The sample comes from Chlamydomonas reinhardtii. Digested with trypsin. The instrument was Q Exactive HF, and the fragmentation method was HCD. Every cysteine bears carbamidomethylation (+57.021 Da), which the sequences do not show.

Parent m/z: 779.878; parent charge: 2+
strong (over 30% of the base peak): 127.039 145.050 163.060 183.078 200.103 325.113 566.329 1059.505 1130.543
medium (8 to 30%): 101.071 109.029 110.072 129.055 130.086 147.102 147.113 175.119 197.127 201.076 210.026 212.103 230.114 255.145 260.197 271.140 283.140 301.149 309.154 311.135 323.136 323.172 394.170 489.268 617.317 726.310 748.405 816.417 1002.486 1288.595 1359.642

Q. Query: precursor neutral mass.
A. Taking the proton mass 1.00728 off the m/z and then multiplying by 2 gives 1557.741 Da.

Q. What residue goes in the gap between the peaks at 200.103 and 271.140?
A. The interval measures 71.037 and matches alanine (A), residue mass 71.037.

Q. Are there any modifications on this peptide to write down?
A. No reportable modification.

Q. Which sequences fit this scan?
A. AQAGTAGGEAQQNDIK
ID confidence: 99%

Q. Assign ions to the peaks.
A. 200.103 b2 | 1059.505 y10 | 183.078 b2-NH3 | 1130.543 y11 | 816.417 y7 | 271.140 b3 | 260.197 y2 | 1359.642 y14 | 1002.486 y9 | 130.086 y1-NH3 | 212.103 internal AGT-H2O | 147.113 y1 | 301.149 internal AGTA | 101.071 Imm-Q | 726.310 b9-NH3 | 489.268 y4 | 617.317 y5 | 311.135 b4-NH3 | 230.114 internal AGT

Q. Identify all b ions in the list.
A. b2 and b3.

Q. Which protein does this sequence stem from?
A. Uncharacterized protein (CHLRE_17g703850v5, A8IPZ5), residues 111 to 126; it is shared, with other genes numbering 1.

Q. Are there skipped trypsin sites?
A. No missed sites.

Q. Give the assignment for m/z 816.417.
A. The m/z 816.417 peak is y7, meaning the last 7 residues (AQQNDIK), charge 1+.